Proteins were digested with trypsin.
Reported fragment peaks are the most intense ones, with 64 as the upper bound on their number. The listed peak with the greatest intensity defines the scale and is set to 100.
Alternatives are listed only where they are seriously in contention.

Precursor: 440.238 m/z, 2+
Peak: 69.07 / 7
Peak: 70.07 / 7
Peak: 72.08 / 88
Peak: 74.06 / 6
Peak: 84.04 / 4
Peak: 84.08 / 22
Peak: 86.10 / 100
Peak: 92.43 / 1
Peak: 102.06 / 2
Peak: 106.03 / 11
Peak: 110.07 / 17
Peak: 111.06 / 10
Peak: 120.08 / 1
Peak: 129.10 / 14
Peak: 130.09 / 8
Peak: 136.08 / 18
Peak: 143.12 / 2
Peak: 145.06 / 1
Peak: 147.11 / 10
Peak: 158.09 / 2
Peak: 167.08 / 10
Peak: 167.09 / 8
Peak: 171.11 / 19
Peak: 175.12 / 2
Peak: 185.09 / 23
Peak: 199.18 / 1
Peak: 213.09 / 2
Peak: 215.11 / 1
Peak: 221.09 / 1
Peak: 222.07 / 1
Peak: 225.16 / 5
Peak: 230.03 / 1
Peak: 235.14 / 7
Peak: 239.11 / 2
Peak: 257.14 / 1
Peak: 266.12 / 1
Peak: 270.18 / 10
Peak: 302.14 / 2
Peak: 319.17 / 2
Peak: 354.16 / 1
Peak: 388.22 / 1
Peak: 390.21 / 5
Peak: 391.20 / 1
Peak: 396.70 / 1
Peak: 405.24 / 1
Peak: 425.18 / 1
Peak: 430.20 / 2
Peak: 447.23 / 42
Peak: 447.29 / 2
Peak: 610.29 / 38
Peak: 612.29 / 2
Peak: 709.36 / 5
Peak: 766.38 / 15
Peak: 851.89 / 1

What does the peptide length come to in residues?
9 residues.

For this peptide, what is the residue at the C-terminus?
R, arginine.

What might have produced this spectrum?
IGVYGASGR
Confidence: very high, 99%
Other candidates: none

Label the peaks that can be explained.
imm. L/I 86.10 | imm. V 72.08 | y5 447.23 | y6 610.29 | b2 171.11 | imm. Y 136.08 | y8 766.38 | b3 270.18 | y7 709.36 | y4 390.21 | y1-NH3 158.09 | y5-NH3 430.20 | a2 143.12 | y3 319.17 | y3-NH3 302.14 | y1 175.12 | int YG 221.09 | int SG 145.06 | y2-NH3 215.11